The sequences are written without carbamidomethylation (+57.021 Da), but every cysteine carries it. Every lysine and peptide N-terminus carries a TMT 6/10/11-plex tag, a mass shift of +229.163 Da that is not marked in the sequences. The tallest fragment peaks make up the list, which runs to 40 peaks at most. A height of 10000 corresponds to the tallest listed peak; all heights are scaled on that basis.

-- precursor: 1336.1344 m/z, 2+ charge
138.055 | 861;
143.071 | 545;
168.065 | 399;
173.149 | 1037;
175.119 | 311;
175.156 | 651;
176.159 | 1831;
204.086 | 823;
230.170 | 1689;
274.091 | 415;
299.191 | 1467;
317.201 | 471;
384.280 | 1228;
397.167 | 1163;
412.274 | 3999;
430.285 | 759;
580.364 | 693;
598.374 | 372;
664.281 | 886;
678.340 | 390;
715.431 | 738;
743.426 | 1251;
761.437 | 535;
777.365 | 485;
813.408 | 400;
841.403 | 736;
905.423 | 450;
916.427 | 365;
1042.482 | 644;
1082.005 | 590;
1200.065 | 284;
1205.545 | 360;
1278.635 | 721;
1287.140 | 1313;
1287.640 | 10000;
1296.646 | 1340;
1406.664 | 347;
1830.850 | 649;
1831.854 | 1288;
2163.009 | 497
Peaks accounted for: y1 +R = 175.119, y5 = 664.281, y6 +I = 777.365, y7 +Q = 905.423, y8 +H = 1042.482, y9 +Y = 1205.545, y15 = 1830.850, b1 +S(+79.97) = 397.167, b4 +LPA = 678.340, b5 +Y = 841.403, b2-H3PO4 = 412.274, b4-H3PO4 = 580.364, b5-H3PO4 = 743.426, a5 = 813.408, p-H3PO4²⁺ = 1287.140, cleaved tag = 230.170, y15 M+1 = 1831.854
Peptide: S(+79.97)LPAYPEQASLYHQISQNCR
Confidence: 0.99
Not ruled out: none found
Mods: phosphorylation on S1
Formula: C110[13C]4H177N31[15N]O38PS
Cleavages seen: 9 of 19
Protein match: Protein phosphatase 1 regulatory subunit 3G (si:ch211-152c8.5, A0A8M2B9X2)
Residues: 73-92
Precursor neutral mass: 2670.254 Da
Residues the ladder does not order: L2-A4, P6-L11, S16-C19

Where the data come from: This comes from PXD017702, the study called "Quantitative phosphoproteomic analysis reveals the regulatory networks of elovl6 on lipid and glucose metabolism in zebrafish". The sample was sourced from Danio rerio. Sample details: material: liver; extract: IMAC phosphopeptide enrichment; tmt mix: wild type and elovl6 knockout livers. Enzyme: trypsin. Peptides were fragmented with HCD and the spectra were recorded on Q Exactive Plus.